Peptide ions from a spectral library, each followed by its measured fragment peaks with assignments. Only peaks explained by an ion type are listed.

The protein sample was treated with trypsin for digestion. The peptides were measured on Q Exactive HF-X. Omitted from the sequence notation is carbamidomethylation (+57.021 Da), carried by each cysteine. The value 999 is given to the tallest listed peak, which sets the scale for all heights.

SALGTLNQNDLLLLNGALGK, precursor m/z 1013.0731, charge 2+
[129.102,270] y1-H2O | [131.081,149] a2 | [147.112,157] y1 | [159.076,347] b2 | [171.112,108] internal-LG
[186.123,106] y2-H2O | [204.134,634] y2 | [243.108,271] internal-NQ | [254.149,433] b3-H2O | [272.159,423] b3
[317.216,604] y3 | [329.182,178] b4 | [356.191,225] internal-LNQ | [388.254,157] y4 | [402.236,99] a5
[412.219,463] b5-H2O | [430.229,258] b5 | [445.274,675] y5 | [472.175,123] internal-NQND | [525.299,298] b6-H2O
[542.298,102] y6-NH3 | [559.319,999] y6 | [639.335,154] b7-H2O | [672.399,971] y7 | [768.458,93] y8-NH3
[785.487,814] y8 | [898.568,558] y9 | [997.461,118] b10-NH3 | [1126.671,228] y11 | [1240.721,470] y12
[1351.757,194] y13-NH3 | [1466.799,94] b14 | [1482.831,377] y14
ID confidence: almost certain, 99%